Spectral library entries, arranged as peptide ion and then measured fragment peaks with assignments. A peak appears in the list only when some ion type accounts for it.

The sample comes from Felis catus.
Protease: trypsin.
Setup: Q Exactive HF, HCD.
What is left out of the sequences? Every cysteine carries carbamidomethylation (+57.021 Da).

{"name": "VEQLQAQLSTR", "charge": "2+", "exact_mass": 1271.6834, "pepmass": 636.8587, "peak_list": {"1044.587": [35.9, "y9"],"916.526": [53.7, "y8"],"803.436": [89.8, "y7"],"786.412": [19.1, "y7-NH3"],"675.378": [76.3, "y6"],"604.340": [39.4, "y5"],"513.791": [18.1, "y9-H2O 2+"],"476.287": [26.5, "y4"],"363.200": [28.7, "y3"],"357.177": [46.8, "b3"],"258.110": [20.7, "int. EQ"],"242.150": [27.5, "int. QL"],"240.099": [24.3, "int. EQ-H2O"],"229.118": [46.5, "b2"],"214.155": [19.9, "int. QL-CO"],"201.123": [74.1, "a2"],"175.119": [63.1, "y1"],"102.055": [26.7, "immonium E"],"101.071": [100.0, "immonium Q"]}}
P(correct): 0.99

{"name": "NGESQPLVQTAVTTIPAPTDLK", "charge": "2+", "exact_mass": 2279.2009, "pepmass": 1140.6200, "peak_list": {"1765.027": [9.2, "y17"],"1455.807": [7.2, "y14"],"1438.787": [7.5, "y14-NH3"],"1327.747": [10.1, "y13"],"1226.697": [6.7, "y12"],"1155.666": [8.0, "y11"],"1056.595": [15.8, "y10"],"955.548": [6.1, "y9"],"854.502": [9.2, "y8"],"825.417": [6.1, "b8"],"741.415": [100.0, "y7"],"610.357": [7.0, "int. PLVQTA"],"573.325": [49.5, "y5"],"555.316": [6.2, "y5-H2O"],"516.204": [6.2, "b5"],"482.226": [13.4, "int. PAPTD"],"438.274": [12.6, "int. QPLV"],"427.220": [7.1, "int. PTDL"],"388.145": [7.4, "b4"],"370.134": [7.5, "b4-H2O"],"314.135": [12.7, "int. PTD"],"310.213": [10.6, "int. PLV"],"301.115": [30.3, "b3"],"284.088": [8.6, "b3-NH3"],"260.197": [8.1, "y2"],"216.098": [7.7, "int. SQ"],"211.144": [21.0, "int. PL"],"183.149": [13.5, "int. PL-CO"],"172.072": [15.6, "b2"]}}
P(correct): 0.99

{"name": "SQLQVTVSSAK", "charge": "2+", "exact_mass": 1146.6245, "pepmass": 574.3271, "peak_list": {"932.535": [9.4, "y9"],"691.398": [12.3, "y7"],"592.329": [13.8, "y6"],"392.215": [16.0, "y4"],"216.098": [55.6, "b2"],"201.123": [17.3, "y2-NH3"],"188.103": [10.1, "a2"],"147.112": [12.6, "y1"],"129.102": [28.2, "y1-H2O"],"86.097": [100.0, "immonium L/I"],"84.081": [11.7, "immonium K-NH3"],"84.045": [11.9, "immonium Q-NH3"]}}
P(correct): 0.99